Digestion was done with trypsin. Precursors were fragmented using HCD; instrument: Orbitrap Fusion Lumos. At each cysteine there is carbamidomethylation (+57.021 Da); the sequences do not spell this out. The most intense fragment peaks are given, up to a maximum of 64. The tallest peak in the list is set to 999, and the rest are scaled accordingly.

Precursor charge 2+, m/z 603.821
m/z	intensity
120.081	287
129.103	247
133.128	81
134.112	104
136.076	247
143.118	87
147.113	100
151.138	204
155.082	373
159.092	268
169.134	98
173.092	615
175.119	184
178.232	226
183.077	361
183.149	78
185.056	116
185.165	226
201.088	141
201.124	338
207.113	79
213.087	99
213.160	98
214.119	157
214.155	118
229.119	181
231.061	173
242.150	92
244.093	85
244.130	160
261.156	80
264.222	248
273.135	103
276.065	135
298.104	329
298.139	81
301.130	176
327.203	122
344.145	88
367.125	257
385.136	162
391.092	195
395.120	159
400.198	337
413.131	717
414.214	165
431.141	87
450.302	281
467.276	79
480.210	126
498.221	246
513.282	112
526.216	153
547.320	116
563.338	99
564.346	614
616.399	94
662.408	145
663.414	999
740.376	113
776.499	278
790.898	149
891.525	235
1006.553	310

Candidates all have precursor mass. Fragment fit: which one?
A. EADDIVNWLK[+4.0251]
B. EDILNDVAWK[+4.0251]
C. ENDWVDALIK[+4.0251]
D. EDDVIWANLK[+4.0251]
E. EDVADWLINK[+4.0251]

The answer is A.

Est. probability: 99%
What each peak is:
133.128 → y1-H2O
134.112 → y1-NH3
151.138 → y1
159.092 → Imm-W
173.092 → a2
183.077 → b2-H2O
185.165 → internal IV-CO
201.088 → b2
201.124 → internal DI-CO
213.160 → internal IV
214.119 → internal VN
229.119 → internal DI
231.061 → internal DD
264.222 → y2
273.135 → internal NW-CO
298.104 → b3-H2O
301.130 → internal NW
327.203 → internal IVN
344.145 → internal DDI
400.198 → internal VNW
413.131 → b4-H2O
414.214 → internal NWL
431.141 → b4
450.302 → y3
513.282 → internal IVNW
526.216 → b5-H2O
547.320 → y4-NH3
564.346 → y4
663.414 → y5
776.499 → y6
891.525 → y7
1006.553 → y8